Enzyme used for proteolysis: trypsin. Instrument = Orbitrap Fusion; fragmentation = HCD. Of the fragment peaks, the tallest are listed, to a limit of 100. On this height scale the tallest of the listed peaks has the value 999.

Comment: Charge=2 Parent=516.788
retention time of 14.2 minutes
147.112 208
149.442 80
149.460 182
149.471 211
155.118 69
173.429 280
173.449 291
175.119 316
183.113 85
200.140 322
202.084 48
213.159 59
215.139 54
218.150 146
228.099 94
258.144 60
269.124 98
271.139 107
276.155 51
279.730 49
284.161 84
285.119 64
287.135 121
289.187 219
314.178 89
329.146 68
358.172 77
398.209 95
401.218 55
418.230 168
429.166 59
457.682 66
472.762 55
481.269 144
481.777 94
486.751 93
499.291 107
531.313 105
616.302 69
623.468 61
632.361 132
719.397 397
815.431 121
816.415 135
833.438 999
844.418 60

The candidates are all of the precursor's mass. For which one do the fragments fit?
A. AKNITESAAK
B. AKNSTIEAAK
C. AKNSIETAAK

AKNSTIEAAK, option B.

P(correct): 0.99
Peak annotations:
833.438	y8
719.397	y7
200.140	b2
289.187	y3
147.112	y1
418.230	y4
218.150	y2
481.269	y9^2
816.415	y8-NH3
632.361	y6
815.431	b8
531.313	y5
314.178	b3
183.113	b2-NH3
401.218	b4
215.139	int. TI
202.084	int. NS